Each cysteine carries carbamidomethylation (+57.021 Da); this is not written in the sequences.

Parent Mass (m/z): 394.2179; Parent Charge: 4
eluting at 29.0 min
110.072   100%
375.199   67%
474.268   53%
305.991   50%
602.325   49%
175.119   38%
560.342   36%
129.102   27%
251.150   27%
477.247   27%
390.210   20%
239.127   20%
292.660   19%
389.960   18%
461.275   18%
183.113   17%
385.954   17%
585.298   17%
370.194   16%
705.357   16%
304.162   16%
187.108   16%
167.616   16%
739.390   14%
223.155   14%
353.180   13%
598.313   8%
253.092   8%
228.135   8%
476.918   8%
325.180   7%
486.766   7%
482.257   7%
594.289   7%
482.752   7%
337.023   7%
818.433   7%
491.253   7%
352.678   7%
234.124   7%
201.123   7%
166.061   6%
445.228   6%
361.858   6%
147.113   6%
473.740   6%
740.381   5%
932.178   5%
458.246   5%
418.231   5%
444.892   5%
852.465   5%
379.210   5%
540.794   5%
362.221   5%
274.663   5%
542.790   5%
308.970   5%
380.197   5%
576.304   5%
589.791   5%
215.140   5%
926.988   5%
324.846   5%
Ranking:
#1 KLHDVELHQVAER - 99%
Formula: C68H112N22O21
Precursor mass error: +3.3 ppm
Cleavages seen: 11 of 12
Protein match: Guanine nucleotide-binding protein subunit beta-5 (GNB5, O14775)
Location: 74-86
Protein's organism: Homo sapiens
Interpreted peaks:
y_1: 175.119
y_2: 304.162
y_3: 375.199
y_4: 474.268
y_5: 602.325
y_6: 739.390
y_6++: 370.194
y_7: 852.465
y_8++: 491.253
y_9++: 540.794
y_10++: 598.313
y_11+++: 444.892
b_7++: 418.231
b_8++: 486.766
b_8+++: 324.846
y_5-NH3: 585.298
y_5-H2O++: 292.660
y_8-H2O++: 482.257
y_8-NH3++: 482.752
y_10-NH3++: 589.791
b_3-NH3: 362.221
b_4-NH3: 477.247
b_4-NH3++: 239.127
b_6-NH3: 705.357
b_6-NH3++: 353.180
b_7-NH3: 818.433
precursor-NH3++++: 389.960
internal LH-CO: 223.155
internal QV: 228.135
internal LH: 251.150
internal HD: 253.092
internal LHQ: 379.210
immonium H: 110.072
precursor-NH3++++ 13C: 390.210
y_11+++ 13C: 445.228

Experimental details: Sample organism: Homo sapiens. The technique used to fragment the peptides was HCD.